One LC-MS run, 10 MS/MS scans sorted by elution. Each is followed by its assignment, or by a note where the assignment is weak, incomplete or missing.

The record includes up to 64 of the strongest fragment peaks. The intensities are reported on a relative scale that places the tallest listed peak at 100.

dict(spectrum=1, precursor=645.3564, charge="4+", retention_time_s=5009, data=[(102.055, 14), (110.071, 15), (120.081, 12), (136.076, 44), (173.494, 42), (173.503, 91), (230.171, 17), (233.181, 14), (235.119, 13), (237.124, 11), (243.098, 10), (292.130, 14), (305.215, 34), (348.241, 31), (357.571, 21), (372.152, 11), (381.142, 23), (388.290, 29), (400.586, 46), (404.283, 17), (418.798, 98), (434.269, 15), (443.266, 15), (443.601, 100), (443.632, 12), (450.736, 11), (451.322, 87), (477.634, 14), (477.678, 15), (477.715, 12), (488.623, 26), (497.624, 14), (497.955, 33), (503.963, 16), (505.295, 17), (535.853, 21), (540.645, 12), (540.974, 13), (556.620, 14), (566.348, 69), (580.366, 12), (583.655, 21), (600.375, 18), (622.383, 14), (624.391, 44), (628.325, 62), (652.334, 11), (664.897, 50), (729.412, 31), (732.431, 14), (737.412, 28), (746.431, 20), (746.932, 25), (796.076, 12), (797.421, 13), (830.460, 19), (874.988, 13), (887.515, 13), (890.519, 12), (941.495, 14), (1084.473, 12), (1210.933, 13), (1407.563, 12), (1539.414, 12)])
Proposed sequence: (tmtpro)-VK(tmtpro)PHEEYQETYDK(tmtpro)
ID confidence: 99%
Runners-up: none close
Explained intensity: 53%
Bonds covered: 11 of 12
Observed mass: 2577.396 Da
Specificity: one end was not made by the enzyme
Order not fixed by the main ion series: P3-H4
What each peak is: 451.322 y1+ | 566.348 y2+ | 729.412 y3+ | 830.460 y4+ | 404.283 b1+ | 418.798 b2++ | 535.853 b4++ | 357.571 b4+++ | 600.375 b5++ | 400.586 b5+++ | 664.897 b6++ | 443.601 b6+++ | 746.431 b7++ | 497.955 b7+++ | 540.645 b8+++ | 874.988 b9++ | 583.655 b9+++ | 941.495 y5-H2O+ | 235.119 PH internal | 292.130 YQ internal | 102.055 immonium E | 110.071 immonium H | 136.076 immonium Y | 305.215 intact tag | 540.974 b8+++ isotope | 746.932 b7++ isotope

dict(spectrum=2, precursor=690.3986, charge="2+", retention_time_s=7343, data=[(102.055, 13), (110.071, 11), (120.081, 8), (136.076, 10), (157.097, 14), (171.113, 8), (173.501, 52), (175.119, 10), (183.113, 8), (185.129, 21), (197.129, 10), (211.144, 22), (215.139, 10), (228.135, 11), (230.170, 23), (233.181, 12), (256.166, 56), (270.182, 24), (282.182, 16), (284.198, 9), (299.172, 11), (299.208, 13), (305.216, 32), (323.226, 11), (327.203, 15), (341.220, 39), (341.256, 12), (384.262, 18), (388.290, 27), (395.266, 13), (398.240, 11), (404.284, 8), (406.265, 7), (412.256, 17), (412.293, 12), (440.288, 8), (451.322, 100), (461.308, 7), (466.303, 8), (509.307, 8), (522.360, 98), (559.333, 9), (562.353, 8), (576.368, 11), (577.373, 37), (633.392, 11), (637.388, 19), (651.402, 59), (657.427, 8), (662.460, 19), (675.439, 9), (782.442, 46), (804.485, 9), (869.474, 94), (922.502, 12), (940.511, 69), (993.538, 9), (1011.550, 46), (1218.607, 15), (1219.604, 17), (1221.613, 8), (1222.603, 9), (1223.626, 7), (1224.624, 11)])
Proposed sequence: VGVLAASMEAK(tmtpro)
ID confidence: 99%
Runners-up: none close
Explained intensity: 57%
Bonds covered: 9 of 10
Observed mass: 1378.783 Da
Order not fixed by the main ion series: V1-G2
What each peak is: 451.322 y1+ | 522.360 y2+ | 651.402 y3+ | 782.442 y4+ | 869.474 y5+ | 940.511 y6+ | 1011.550 y7+ | 157.097 b2+ | 256.166 b3+ | 440.288 b5+ | 633.392 y3-H2O+ | 922.502 y6-H2O+ | 993.538 y7-H2O+ | 412.293 a5+ | 185.129 LA internal | 270.182 GVL internal | 284.198 VLA internal | 341.220 GVLA internal | 102.055 immonium E | 305.216 intact tag

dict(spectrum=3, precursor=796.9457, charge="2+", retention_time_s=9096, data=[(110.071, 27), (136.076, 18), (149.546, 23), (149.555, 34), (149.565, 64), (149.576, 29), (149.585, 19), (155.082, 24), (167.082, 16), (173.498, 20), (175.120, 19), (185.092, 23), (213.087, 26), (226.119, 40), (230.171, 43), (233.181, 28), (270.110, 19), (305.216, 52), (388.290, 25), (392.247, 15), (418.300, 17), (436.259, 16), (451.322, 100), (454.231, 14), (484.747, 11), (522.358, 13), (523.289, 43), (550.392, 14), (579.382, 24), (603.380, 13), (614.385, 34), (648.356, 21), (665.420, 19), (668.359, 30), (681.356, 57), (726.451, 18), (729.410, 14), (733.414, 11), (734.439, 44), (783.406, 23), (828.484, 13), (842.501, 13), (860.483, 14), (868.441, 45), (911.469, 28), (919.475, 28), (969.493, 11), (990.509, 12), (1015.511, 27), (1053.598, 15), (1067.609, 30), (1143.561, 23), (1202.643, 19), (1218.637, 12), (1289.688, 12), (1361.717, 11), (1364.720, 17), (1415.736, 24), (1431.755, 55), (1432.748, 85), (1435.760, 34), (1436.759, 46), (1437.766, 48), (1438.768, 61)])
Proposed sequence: unassigned
Observed mass: 1591.877 Da

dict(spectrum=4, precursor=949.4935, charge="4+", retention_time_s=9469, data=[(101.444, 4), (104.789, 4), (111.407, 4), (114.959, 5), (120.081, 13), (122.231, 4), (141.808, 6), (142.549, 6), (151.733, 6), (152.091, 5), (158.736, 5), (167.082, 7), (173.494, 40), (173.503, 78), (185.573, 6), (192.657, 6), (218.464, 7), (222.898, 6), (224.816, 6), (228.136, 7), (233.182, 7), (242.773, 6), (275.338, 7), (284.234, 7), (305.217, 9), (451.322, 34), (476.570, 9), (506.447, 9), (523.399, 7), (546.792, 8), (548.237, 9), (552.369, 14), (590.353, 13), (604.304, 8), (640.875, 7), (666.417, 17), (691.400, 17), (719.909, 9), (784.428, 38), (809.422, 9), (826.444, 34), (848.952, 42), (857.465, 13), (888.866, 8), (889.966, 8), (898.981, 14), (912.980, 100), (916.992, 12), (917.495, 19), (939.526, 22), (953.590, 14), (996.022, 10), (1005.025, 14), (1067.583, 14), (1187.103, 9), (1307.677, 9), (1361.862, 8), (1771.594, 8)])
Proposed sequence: (tmtpro)-K(tmtpro)SEPETTGEEQPSFSEVQQQLC(cam)NTK(tmtpro) as its M+1 isotope
ID confidence: 95%
Runners-up: none close
Explained intensity: 54%
Bonds covered: 15 of 24
Observed mass: 3793.945 Da (M+1 peak)
Order not fixed by the main ion series: K1-E3, P4-E5, P12-S13, F14-Q19
What each peak is: 451.322 y1+ | 552.369 y2+ | 666.417 y3+ | 826.444 y4+ | 939.526 y5+ | 1067.583 y6+ | 953.590 b3+ | 590.353 b5++ | 640.875 b6++ | 691.400 b7++ | 719.909 b8++ | 784.428 b9++ | 848.952 b10++ | 912.980 b11++ | 1005.025 b13++ | 809.422 y4-NH3+ | 996.022 b13-H2O++ | 228.136 VQ internal | 548.237 PSFSE internal | 120.081 immonium F | 305.217 intact tag

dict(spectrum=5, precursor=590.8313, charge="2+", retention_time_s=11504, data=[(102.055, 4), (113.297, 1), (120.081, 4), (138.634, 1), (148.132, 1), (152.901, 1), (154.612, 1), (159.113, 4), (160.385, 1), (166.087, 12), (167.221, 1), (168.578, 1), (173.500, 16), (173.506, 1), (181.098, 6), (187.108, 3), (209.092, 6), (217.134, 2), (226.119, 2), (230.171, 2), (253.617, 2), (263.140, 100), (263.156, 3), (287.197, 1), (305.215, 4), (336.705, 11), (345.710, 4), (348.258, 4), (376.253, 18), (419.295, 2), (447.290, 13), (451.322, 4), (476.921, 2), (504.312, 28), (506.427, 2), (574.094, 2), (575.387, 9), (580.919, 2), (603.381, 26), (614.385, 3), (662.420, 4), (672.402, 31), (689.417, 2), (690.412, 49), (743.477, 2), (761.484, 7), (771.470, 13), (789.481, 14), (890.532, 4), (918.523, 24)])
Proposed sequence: (tmtpro)-AAGVSVEPF
ID confidence: 99%
Runners-up: none close
Explained intensity: 82%
Bonds covered: 8 of 8
Observed mass: 1179.648 Da
Specificity: one end was not made by the enzyme
Order not fixed by the main ion series: none
What each peak is: 166.087 y1+ | 263.140 y2+ | 376.253 b1+ | 447.290 b2+ | 504.312 b3+ | 603.381 b4+ | 690.412 b5+ | 789.481 b6+ | 918.523 b7+ | 672.402 b5-H2O+ | 771.470 b6-H2O+ | 348.258 a1+ | 419.295 a2+ | 575.387 a4+ | 662.420 a5+ | 761.484 a6+ | 890.532 a7+ | 159.113 VS-CO internal | 187.108 VS internal | 102.055 immonium E | 120.081 immonium F | 305.215 intact tag

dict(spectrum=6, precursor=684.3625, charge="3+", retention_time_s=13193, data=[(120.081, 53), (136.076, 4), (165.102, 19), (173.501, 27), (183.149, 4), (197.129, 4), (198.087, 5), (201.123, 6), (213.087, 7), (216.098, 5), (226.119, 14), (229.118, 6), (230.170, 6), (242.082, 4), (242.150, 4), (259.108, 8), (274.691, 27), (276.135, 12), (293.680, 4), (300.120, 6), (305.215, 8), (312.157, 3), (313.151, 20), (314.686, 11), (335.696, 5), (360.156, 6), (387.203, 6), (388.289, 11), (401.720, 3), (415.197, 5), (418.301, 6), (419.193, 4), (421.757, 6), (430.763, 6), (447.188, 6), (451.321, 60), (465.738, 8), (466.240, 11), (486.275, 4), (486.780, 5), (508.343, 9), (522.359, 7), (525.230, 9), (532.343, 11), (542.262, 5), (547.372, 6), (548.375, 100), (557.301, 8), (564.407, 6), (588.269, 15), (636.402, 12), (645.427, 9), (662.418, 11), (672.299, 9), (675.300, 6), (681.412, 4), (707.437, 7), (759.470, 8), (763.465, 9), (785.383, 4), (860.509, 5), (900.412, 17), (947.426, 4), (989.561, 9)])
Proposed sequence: FQPQSPDFLDITNPK(tmtpro)
ID confidence: 99%
Runners-up: none close
Explained intensity: 57%
Bonds covered: 6 of 14
Observed mass: 2050.066 Da
Order not fixed by the main ion series: F1-Q2, P3-F8, L9-I11
What each peak is: 451.321 y1+ | 548.375 y2+ | 274.691 y2++ | 662.418 y3+ | 763.465 y4+ | 276.135 b2+ | 947.426 b8+ | 259.108 b2-NH3+ | 198.087 QS-H2O internal | 201.123 LD-CO internal | 213.087 PD internal | 216.098 QS internal | 226.119 QP internal | 229.118 LD internal | 300.120 SPD internal | 313.151 PQS internal | 360.156 PDF internal | 447.188 SPDF internal | 525.230 PQSPD internal | 588.269 PDFLD internal | 672.299 PQSPDF internal | 120.081 immonium F | 305.215 intact tag

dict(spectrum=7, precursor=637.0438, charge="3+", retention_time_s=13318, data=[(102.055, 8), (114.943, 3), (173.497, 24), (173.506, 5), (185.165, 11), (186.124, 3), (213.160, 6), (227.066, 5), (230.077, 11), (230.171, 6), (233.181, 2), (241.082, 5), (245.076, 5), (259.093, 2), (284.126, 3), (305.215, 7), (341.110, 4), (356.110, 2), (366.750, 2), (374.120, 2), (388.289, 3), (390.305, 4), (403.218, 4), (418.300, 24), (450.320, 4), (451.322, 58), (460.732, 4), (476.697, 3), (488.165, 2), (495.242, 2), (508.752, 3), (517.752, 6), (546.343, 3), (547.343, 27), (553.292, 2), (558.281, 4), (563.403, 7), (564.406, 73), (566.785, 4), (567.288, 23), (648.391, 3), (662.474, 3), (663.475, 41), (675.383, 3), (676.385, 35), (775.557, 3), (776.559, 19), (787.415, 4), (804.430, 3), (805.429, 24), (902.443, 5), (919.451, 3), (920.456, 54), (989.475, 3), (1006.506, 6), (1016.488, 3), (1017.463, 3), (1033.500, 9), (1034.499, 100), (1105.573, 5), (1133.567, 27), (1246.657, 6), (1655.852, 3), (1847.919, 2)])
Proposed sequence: (tmtpro)-LEEEDNVLVLK(tmtpro)
ID confidence: 99%
Runners-up: none close
Explained intensity: 78%
Bonds covered: 10 of 10
Observed mass: 1908.110 Da
Specificity: one end was not made by the enzyme
Order not fixed by the main ion series: none
What each peak is: 451.322 y1+ | 564.406 y2+ | 663.475 y3+ | 776.559 y4+ | 418.300 b1+ | 547.343 b2+ | 676.385 b3+ | 805.429 b4+ | 920.456 b5+ | 1034.499 b6+ | 1133.567 b7+ | 1246.657 b8+ | 787.415 b4-H2O+ | 902.443 b5-H2O+ | 1016.488 b6-H2O+ | 390.305 a1+ | 648.391 a3+ | 1006.506 a6+ | 1105.573 a7+ | 185.165 VL-CO internal | 213.160 VL internal | 227.066 ED-H2O internal | 230.077 DN internal | 241.082 EE-H2O internal | 245.076 ED internal | 259.093 EE internal | 356.110 EED-H2O internal | 374.120 EED internal | 488.165 EEDN internal | 102.055 immonium E | 305.215 intact tag

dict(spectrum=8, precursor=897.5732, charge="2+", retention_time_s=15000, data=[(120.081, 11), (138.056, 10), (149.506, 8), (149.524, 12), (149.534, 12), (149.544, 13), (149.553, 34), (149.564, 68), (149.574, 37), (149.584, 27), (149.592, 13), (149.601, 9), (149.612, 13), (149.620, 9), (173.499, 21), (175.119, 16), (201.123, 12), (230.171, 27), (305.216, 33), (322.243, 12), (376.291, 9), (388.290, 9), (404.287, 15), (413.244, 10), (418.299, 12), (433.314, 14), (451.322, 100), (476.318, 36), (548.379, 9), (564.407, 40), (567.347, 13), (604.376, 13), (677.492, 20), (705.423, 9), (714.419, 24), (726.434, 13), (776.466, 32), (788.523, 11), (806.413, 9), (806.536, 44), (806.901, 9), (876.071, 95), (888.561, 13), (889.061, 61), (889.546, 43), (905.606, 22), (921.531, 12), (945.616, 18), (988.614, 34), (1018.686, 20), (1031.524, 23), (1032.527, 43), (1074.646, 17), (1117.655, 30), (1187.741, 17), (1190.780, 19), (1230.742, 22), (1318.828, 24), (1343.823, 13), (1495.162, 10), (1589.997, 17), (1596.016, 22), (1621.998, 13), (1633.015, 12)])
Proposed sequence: (tmtpro)-LNMILVQ(deam)ILK(tmtpro)
ID confidence: 99%
Runners-up: none close
Explained intensity: 38%
Bonds covered: 7 of 9
Observed mass: 1793.132 Da
Order not fixed by the main ion series: N2-I4
What each peak is: 451.322 y1+ | 564.407 y2+ | 677.492 y3+ | 806.536 y4+ | 905.606 y5+ | 1018.686 y6+ | 418.299 b1+ | 776.466 b4+ | 889.546 b5+ | 988.614 b6+ | 1117.655 b7+ | 1230.742 b8+ | 1343.823 b9+ | 788.523 y4-H2O+ | 888.561 precursor-H2O++ | 889.061 precursor-NH3++ | 305.216 intact tag

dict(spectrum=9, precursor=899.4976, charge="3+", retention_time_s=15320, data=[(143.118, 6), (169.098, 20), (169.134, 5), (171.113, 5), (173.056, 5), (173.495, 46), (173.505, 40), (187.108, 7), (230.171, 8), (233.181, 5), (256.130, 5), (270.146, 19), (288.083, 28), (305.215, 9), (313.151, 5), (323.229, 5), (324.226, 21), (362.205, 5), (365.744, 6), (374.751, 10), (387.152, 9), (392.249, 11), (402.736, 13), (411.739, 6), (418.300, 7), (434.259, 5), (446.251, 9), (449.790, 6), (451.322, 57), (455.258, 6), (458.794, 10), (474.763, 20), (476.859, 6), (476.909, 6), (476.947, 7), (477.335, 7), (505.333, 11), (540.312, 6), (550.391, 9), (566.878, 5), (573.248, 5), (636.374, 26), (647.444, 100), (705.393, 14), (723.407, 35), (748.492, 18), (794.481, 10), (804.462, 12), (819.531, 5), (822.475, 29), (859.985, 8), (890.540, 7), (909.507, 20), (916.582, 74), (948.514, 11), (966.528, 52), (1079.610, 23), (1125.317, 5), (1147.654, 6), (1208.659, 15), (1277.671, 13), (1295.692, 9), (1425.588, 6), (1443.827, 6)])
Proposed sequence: (tmtpro)-SLMSVSGIESVN(deam)GDVPATPVK(tmtpro)
ID confidence: 70%
Runners-up: (tmtpro)-SLMSVSGIESVNGDVPATPVK(tmtpro) as its M+1 isotope (20%)
Observed mass: 2695.471 Da
What each peak is under the best match: 451.322 y1+ | 550.391 y2+ | 647.444 y3+ | 324.226 y3++ | 748.492 y4+ | 374.751 y4++ | 819.531 y5+ | 916.582 y6+ | 458.794 y6++ | 392.249 b1+ | 505.333 b2+ | 636.374 b3+ | 723.407 b4+ | 822.475 b5+ | 909.507 b6+ | 966.528 b7+ | 1079.610 b8+ | 1208.659 b9+ | 1295.692 b10+ | 365.744 y4-H2O++ | 449.790 y6-H2O++ | 705.393 b4-H2O+ | 804.462 b5-H2O+ | 948.514 b7-H2O+ | 1277.671 b10-H2O+ | 477.335 a2+ | 794.481 a5+ | 143.118 GI-CO internal | 169.098 PA internal | 171.113 GI internal | 173.056 N(deam)G internal | 187.108 SV internal | 270.146 PAT internal | 288.083 N(deam)GD internal | 387.152 VN(deam)GD internal | 305.215 intact tag

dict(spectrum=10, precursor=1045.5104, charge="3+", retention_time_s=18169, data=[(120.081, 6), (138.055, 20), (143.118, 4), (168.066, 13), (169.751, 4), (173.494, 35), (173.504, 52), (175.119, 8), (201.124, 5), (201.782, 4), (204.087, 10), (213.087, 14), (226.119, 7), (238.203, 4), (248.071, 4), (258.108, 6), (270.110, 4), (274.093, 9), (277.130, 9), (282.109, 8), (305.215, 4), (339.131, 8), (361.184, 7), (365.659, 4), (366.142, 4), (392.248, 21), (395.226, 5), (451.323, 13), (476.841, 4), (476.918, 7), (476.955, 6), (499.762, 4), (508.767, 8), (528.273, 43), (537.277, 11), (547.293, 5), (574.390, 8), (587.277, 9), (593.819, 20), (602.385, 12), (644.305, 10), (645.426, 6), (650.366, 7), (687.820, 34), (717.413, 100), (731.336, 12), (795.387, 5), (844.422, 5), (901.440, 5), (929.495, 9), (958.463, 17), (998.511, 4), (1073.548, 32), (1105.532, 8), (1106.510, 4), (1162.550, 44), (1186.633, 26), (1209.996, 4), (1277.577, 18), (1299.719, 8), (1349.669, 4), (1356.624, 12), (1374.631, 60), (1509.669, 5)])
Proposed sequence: (tmtpro)-SPLDPDSGLLSC(cam)TLPN(deam)GFGGLSGPEGER
ID confidence: 90%
Runners-up: none close
Explained intensity: 58%
Bonds covered: 19 of 27
Observed mass: 3133.509 Da
Order not fixed by the main ion series: P2-L3, P5-D6, S7-G8, S11-L14, P24-E25, G26-E27
What each peak is: 175.119 y1+ | 361.184 y3+ | 587.277 y5+ | 644.305 y6+ | 731.336 y7+ | 844.422 y8+ | 901.440 y9+ | 958.463 y10+ | 1105.532 y11+ | 1162.550 y12+ | 1277.577 y13+ | 1374.631 y14+ | 687.820 y14++ | 392.248 b1+ | 602.385 b3+ | 717.413 b4+ | 929.495 b6+ | 1073.548 b8+ | 1186.633 b9+ | 1299.719 b10+ | 1356.624 y14-H2O+ | 998.511 b7-H2O+ | 574.390 a3+ | 201.124 LS internal | 213.087 DP internal | 248.071 SC(cam) internal | 270.110 PN(deam)G internal | 120.081 immonium F | 305.215 intact tag

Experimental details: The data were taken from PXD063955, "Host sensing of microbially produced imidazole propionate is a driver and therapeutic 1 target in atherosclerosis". The sample comes from Mus musculus. Proteins were digested with trypsin. Recorded with HCD fragmentation (instrument: Orbitrap Fusion).